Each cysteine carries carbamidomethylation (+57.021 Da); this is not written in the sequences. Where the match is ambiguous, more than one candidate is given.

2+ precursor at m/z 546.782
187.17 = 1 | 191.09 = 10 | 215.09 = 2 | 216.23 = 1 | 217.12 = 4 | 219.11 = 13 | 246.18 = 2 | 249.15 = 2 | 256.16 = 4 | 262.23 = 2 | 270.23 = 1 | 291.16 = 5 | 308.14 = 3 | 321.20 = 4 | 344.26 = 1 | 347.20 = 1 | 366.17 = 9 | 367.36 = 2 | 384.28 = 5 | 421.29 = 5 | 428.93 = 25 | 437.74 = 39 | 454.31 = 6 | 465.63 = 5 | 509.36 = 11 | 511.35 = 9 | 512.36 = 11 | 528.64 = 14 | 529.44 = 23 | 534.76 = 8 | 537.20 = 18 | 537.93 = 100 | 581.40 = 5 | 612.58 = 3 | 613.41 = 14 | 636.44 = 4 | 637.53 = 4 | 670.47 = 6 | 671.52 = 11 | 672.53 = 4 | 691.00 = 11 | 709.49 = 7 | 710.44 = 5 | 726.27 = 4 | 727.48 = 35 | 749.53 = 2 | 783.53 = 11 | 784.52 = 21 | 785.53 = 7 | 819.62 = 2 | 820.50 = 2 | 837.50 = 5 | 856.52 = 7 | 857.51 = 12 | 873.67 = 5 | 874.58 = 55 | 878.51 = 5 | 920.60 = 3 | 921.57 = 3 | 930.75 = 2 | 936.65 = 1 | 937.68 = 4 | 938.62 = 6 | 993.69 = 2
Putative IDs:
#1 AFFNTQQTK[Label:13C(6)15N(2)] | 99%
Modified residues: a heavy SILAC label on K9
Molecular formula: C43[13C]6H73N11[15N]2O15
Explained intensity: 60%
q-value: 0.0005
Source protein: Aldehyde dehydrogenase (NWMN_1858, A0A0H3KDU5)
Position in protein: 13-21
Observed mass: 1091.549 Da
Stretches of unproven order: none
Labelled peaks:
187.17 = 1 n/a | 191.09 = 10 a2 | 215.09 = 2 n/a | 216.23 = 1 n/a | 217.12 = 4 n/a | 219.11 = 13 b2 | 246.18 = 2 n/a | 249.15 = 2 n/a | 256.16 = 4 y2 | 262.23 = 2 n/a | 270.23 = 1 n/a | 291.16 = 5 n/a | 308.14 = 3 n/a | 321.20 = 4 n/a | 344.26 = 1 n/a | 347.20 = 1 n/a | 366.17 = 9 b3 | 367.36 = 2 n/a | 384.28 = 5 y3 | 421.29 = 5 n/a | 428.93 = 25 y7-H2O++ | 437.74 = 39 y7++ | 454.31 = 6 n/a | 465.63 = 5 n/a | 509.36 = 11 n/a | 511.35 = 9 y8++ | 512.36 = 11 y4 | 528.64 = 14 n/a | 529.44 = 23 n/a | 534.76 = 8 n/a | 537.20 = 18 n/a | 537.93 = 100 prec-H2O++ | 581.40 = 5 b5 | 612.58 = 3 n/a | 613.41 = 14 y5 | 636.44 = 4 n/a | 637.53 = 4 n/a | 670.47 = 6 n/a | 671.52 = 11 n/a | 672.53 = 4 n/a | 691.00 = 11 n/a | 709.49 = 7 n/a | 710.44 = 5 n/a | 726.27 = 4 n/a | 727.48 = 35 y6 | 749.53 = 2 n/a | 783.53 = 11 n/a | 784.52 = 21 n/a | 785.53 = 7 n/a | 819.62 = 2 n/a | 820.50 = 2 b7-NH3 | 837.50 = 5 b7 | 856.52 = 7 y7-H2O | 857.51 = 12 y7-NH3 | 873.67 = 5 n/a | 874.58 = 55 y7 | 878.51 = 5 n/a | 920.60 = 3 b8-H2O | 921.57 = 3 n/a | 930.75 = 2 n/a | 936.65 = 1 n/a | 937.68 = 4 n/a | 938.62 = 6 b8 | 993.69 = 2 n/a

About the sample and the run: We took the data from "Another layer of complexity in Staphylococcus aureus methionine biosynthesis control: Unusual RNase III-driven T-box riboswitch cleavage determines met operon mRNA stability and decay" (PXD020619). Organism of origin: Staphylococcus aureus subsp. aureus str. Newman. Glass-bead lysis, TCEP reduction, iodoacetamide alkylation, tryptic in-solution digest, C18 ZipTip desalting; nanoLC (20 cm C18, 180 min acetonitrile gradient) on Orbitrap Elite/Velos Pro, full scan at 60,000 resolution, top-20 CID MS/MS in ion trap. Sample conditions: strain: Newman; material: cells; medium: chemically defined medium without methionine; treatment: methionine addition after methionine deprivation; dose: 10 mM methionine. Digestion was done with trypsin. Fragment m/z values are accurate only to about 0.5.